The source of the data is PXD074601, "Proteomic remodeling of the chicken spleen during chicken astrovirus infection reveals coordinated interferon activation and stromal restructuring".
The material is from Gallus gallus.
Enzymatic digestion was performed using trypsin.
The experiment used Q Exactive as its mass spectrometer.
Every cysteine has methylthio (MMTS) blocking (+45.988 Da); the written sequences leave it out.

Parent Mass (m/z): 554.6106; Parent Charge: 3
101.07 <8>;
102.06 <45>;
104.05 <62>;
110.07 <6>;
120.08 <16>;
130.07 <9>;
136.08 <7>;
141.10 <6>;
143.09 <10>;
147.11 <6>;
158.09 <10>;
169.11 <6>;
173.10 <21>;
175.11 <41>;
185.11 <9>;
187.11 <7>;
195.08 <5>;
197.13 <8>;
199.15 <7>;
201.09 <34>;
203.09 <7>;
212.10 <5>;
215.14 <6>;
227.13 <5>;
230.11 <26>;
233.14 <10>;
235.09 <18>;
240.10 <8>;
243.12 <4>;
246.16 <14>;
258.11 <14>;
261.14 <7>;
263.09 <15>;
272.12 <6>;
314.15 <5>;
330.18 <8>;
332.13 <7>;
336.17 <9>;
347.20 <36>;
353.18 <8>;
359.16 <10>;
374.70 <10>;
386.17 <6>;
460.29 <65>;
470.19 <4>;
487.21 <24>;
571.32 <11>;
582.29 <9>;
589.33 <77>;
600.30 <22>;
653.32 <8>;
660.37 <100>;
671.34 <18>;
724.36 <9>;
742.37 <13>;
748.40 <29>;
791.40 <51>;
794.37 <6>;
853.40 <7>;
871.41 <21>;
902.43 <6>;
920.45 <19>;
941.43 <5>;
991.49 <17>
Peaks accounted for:
* 246.16 = y2 +AR
* 347.20 = y3 +T
* 460.29 = y4 +L
* 589.33 = y5 +E
* 660.37 = y6 +A
* 791.40 = y7 +M
* 920.45 = y8 +E
* 991.49 = y9 +A
* 230.11 = b2 +TQ
* 359.16 = b3 +E
* 487.21 = b4 +Q
* 600.30 = b5 +L
* 671.34 = b6 +A
* 742.37 = b7 +A
* 871.41 = b8 +E
* 158.09 = y1-NH3
* 330.18 = y3-NH3
* 571.32 = y5-H2O
* 902.43 = y8-H2O
* 212.10 = b2-H2O
* 470.19 = b4-NH3
* 582.29 = b5-H2O
* 653.32 = b6-H2O
* 724.36 = b7-H2O
* 853.40 = b8-H2O
* 197.13 = internal LT-H2O
* 203.09 = internal MA
* 215.14 = internal LT
* 240.10 = internal QE-H2O
* 258.11 = internal QE
* 272.12 = internal AAE
* 332.13 = internal AEM
* 386.17 = internal QEQ
* 101.07 = imm. Q
* 102.06 = imm. E
* 104.05 = imm. M
Potential peptides: {"TQEQLAAEMAELTAR": "very strong"}
Theoretical neutral mass: 1660.8090 Da | Precursor mass error: +0.6 ppm | Matched intensity: 71% | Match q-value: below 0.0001 | Neutral mass: 1660.810 Da